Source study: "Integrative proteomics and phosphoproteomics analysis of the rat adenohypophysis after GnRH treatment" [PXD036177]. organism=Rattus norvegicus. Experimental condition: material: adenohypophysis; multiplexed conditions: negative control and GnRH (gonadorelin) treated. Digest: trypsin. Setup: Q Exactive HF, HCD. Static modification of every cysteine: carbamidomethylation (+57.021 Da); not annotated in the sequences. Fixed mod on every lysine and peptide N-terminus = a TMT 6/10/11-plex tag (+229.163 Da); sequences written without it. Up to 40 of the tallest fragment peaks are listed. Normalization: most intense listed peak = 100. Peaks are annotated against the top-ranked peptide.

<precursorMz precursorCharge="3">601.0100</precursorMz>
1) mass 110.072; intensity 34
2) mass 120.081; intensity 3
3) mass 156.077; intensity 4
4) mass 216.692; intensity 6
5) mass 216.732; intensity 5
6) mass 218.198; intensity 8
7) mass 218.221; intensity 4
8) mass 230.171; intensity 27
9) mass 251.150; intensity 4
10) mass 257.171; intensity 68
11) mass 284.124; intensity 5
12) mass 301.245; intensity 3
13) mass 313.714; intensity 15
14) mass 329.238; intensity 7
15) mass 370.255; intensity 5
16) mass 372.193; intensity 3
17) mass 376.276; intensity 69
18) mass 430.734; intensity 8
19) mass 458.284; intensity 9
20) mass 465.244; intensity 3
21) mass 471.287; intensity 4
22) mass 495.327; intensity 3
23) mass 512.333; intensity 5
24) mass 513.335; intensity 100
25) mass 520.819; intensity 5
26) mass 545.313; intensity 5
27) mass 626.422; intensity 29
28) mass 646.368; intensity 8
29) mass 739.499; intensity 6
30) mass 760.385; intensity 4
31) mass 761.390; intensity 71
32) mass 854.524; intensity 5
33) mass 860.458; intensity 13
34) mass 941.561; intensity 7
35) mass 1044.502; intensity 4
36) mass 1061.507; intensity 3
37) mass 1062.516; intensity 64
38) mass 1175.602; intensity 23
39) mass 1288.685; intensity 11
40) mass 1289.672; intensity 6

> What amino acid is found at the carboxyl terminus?
K, lysine.

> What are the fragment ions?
[(376.276, "y1"), (513.335, "y2"), (257.171, "y2(2+)"), (626.422, "y3"), (313.714, "y3(2+)"), (739.499, "y4"), (370.255, "y4(2+)"), (854.524, "y5"), (941.561, "y6"), (471.287, "y6(2+)"), (520.819, "y7(2+)"), (329.238, "b1"), (458.284, "b2"), (545.313, "b3"), (646.368, "b4"), (761.390, "b5"), (860.458, "b6"), (1062.516, "b8"), (1175.602, "b9"), (1288.685, "b10"), (495.327, "y2-H2O"), (1044.502, "b8-H2O"), (301.245, "a1"), (251.150, "LH internal"), (110.072, "immonium H"), (230.171, "whole tag")]

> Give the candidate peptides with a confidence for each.
1) VESTDVSDLLHK | 99%